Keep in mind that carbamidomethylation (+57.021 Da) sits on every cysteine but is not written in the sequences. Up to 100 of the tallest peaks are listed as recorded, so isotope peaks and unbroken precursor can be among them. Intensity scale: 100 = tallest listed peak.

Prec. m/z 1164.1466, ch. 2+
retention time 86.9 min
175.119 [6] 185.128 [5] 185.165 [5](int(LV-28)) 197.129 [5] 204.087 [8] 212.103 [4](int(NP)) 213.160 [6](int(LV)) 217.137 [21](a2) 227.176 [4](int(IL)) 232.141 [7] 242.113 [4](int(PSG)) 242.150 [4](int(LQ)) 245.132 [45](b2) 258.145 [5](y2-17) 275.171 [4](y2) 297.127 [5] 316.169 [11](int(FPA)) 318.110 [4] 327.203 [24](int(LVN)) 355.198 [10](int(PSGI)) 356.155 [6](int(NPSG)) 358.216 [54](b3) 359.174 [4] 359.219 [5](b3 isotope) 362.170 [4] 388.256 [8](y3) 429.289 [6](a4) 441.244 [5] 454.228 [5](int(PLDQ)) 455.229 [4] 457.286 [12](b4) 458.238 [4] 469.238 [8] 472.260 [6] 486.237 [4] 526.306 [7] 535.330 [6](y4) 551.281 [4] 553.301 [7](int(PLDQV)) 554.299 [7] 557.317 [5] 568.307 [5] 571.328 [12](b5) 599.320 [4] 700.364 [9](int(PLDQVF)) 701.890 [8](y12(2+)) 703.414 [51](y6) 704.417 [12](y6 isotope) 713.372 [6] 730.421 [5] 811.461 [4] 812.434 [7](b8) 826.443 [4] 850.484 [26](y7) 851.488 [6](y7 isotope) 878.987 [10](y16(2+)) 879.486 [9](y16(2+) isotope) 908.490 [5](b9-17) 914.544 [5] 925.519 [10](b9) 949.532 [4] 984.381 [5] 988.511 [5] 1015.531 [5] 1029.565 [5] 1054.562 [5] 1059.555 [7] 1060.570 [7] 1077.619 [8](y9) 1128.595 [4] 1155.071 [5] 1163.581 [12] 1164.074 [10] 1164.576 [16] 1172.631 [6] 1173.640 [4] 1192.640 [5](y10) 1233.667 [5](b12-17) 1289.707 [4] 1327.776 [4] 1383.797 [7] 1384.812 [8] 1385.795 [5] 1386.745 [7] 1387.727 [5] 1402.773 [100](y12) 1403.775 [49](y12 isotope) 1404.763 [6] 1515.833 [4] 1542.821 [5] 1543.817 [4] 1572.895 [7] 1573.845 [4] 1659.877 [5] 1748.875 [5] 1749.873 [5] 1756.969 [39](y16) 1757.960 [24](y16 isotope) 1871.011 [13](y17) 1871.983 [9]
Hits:
1. MILVNPSGIPLDQVFPAFLQK	0.99
Formula: C110H175N25O28S; Monoisotopic mass: 2326.2759 Da; Error: +1.2 ppm; Matched intensity: 67%; Bond coverage: 13 of 20; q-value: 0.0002; Protein match: Importin N-terminal domain-containing protein (PSYICH_LOCUS9995, A0A9P0GE21); Protein's organism: Psylliodes chrysocephalus; Measured neutral mass: 2326.279 Da; Order not shown by the fragments: M1-I2, P6-G8, P10-L11, Q13-V14, P16-A17, Q20-K21

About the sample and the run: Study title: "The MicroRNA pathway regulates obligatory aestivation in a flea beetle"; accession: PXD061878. In terms of species, the sample is from Psylliodes chrysocephalus. The protein sample was treated with trypsin for digestion. Which instrument and fragmentation? Q Exactive and HCD.